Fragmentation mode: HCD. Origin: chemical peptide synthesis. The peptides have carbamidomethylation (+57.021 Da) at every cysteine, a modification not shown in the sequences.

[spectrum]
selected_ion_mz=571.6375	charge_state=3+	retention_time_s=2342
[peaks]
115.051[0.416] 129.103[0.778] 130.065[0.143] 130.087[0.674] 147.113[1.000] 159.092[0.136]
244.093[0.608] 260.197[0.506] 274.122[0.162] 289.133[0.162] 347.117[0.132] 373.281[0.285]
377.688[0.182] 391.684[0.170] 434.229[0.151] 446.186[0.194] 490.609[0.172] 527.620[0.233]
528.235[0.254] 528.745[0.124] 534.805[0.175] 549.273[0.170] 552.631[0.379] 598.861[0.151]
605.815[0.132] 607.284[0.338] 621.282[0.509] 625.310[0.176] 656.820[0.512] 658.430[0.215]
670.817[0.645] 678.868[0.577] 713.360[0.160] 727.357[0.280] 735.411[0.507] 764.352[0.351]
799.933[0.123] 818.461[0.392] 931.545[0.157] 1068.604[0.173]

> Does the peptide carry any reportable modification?
None to report.

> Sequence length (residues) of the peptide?
14 amino acid residues.

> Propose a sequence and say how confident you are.
GGELCKHICWVLLK (confidence 99%)

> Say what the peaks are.
115.05: b2; 129.10: y1-18; 130.09: y1-17; 147.11: y1; 159.09: Imm-W; 244.09: b3; 260.20: y2; 274.12: internal LC; 289.13: internal CK; 347.12: internal CW; 373.28: y3; 391.68: b7^2; 446.19: internal CWV; 490.61: y11^3; 534.81: y8^2; 552.63: y13^3; 621.28: b10^2; 658.43: y5; 670.82: b11^2; 678.87: y10^2; 727.36: b12^2; 735.41: y11^2; 764.35: b7-18; 799.93: y12^2; 818.46: y6; 931.55: y7; 1068.60: y8